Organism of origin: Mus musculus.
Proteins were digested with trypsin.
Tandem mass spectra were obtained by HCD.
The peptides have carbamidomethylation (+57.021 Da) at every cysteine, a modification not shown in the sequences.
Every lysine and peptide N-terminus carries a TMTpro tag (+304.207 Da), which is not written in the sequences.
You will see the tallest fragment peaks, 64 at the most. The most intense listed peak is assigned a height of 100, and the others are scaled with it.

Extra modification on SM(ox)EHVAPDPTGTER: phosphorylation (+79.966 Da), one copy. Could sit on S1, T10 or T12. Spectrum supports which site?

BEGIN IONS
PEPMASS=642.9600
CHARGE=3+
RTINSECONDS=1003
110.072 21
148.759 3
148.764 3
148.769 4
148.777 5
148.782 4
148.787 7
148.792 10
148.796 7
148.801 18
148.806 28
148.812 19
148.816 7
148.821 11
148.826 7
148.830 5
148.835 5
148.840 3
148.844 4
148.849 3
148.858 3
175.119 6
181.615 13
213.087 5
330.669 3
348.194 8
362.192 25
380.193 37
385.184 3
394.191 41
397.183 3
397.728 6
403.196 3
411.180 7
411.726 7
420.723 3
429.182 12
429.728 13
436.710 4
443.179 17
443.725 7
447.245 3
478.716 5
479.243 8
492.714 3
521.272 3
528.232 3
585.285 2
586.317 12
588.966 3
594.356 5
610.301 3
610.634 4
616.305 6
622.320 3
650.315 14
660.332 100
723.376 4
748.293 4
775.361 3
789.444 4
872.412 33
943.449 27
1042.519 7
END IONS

The position is S1, as in S(ph)M(ox)EHVAPDPTGTER. Ion(s) y(6) at 660.332, y(8) at 872.412 and y(9) at 943.449: match for S1, no match for T10. S1, not T12, is consistent with y(6) at 660.332, y(8) at 872.412 and y(9) at 943.449.

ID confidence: confident, 99%
Matched peaks: 175.119 y(1); 660.332 y(6); 330.669 y(6)^2+; 775.361 y(7); 872.412 y(8); 436.710 y(8)^2+; 943.449 y(9); 1042.519 y(10); 748.293 b(3); 443.179 b(4)^2+; 492.714 b(5)^2+; 528.232 b(6)^2+; 521.272 b(2)-98; 650.315 b(3)-98; 394.191 b(4)-98^2+; 443.725 b(5)-98^2+; 479.243 b(6)-98^2+; 585.285 b(8)-98^2+; 610.301 precursor-98^3+; 213.087 int. PD; 110.072 immonium H; 610.634 precursor-98^3+ iso1